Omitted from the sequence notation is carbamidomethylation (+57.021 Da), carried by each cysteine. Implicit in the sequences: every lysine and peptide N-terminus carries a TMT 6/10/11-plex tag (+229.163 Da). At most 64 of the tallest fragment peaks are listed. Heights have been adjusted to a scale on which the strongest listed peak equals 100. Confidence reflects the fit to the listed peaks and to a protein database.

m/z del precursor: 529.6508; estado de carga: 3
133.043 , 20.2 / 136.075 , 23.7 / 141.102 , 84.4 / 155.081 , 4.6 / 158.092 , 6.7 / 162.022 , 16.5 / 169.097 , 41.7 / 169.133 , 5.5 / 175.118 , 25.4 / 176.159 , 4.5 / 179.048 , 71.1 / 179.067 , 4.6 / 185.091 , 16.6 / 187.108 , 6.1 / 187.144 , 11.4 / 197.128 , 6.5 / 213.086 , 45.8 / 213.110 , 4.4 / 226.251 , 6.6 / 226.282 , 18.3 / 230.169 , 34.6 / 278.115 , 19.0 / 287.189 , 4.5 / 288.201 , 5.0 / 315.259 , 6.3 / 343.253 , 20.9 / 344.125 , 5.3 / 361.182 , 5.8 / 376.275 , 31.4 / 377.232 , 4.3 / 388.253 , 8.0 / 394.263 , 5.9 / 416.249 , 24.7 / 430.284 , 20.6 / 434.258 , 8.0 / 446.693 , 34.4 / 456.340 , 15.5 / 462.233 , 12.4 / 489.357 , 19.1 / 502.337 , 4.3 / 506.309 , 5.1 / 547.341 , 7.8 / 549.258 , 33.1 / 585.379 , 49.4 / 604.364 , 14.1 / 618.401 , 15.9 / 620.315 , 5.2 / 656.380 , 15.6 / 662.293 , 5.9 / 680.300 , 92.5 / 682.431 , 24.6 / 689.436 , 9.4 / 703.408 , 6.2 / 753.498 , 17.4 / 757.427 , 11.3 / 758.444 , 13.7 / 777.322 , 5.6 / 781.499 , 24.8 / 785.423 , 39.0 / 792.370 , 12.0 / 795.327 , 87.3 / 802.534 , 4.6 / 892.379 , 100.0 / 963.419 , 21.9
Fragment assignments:
376.275,y1+
489.357,y2+
618.401,y3+
689.436,y4+
343.253,b1+
430.284,b2+
656.380,b4+
785.423,b5+
315.259,a1+
757.427,a5+
230.169,cleaved tag
Top candidate: LSPEELAELK (confidence 90%)
PTMs: only the fixed ones | Molecular formula: C66[13C]8H125N13[15N]2O22 | Matched intensity: 17% | Bond coverage: 8 of 9 | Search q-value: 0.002 | Residues whose order the peaks leave open: P3-E4

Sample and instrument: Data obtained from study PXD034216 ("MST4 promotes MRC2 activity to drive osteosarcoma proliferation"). The sample was obtained from Homo sapiens. Recorded for this sample: strain: SaOS-2; material: osteosarcoma cells; tmt mix: MST4 overexpression and empty vector control, three replicates each. Digestion was done with trypsin. The mass spectrometer used was Orbitrap Fusion, with HCD as the fragmentation method.